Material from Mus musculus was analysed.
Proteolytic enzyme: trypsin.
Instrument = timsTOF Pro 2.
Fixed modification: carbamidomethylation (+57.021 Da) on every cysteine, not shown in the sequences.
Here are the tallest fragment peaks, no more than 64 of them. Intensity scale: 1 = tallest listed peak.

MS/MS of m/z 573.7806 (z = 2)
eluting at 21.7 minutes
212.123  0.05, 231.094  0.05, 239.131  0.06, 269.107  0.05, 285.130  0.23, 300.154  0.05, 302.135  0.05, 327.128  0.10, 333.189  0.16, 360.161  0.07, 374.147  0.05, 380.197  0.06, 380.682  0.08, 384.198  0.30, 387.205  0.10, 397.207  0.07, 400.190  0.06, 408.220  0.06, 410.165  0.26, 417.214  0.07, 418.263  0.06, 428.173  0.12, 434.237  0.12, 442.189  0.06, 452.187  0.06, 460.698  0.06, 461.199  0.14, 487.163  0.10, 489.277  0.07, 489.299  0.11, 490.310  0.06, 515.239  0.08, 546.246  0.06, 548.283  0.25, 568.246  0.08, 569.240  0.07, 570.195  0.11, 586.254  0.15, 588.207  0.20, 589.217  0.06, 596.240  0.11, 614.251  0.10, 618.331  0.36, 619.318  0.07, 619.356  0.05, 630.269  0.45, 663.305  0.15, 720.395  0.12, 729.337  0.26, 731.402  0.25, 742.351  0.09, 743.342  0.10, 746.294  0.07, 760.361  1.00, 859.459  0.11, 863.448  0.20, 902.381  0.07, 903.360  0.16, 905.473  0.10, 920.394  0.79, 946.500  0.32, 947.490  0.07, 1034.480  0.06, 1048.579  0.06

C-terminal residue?
The residue is lysine (K).

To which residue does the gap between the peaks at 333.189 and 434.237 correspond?
The residue matching the gap of 101.048 is threonine (T), residue mass 101.048.

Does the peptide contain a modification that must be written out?
Nope.

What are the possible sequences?
LLCPDNTWK (confidence 0.99)

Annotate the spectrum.
PDN internal: 327.128
y2: 333.189
y6^2: 380.682
b3: 387.205
y3-NH3: 417.214
PDNT internal: 428.173
y3: 434.237
y7-NH3^2: 452.187
y7^2: 460.698
y4: 548.283
PDNTW internal: 614.251
y5: 663.305
y6-H2O: 742.351
y6-NH3: 743.342
y6: 760.361
y7-H2O: 902.381
y7-NH3: 903.360
y7: 920.394

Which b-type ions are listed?
b3.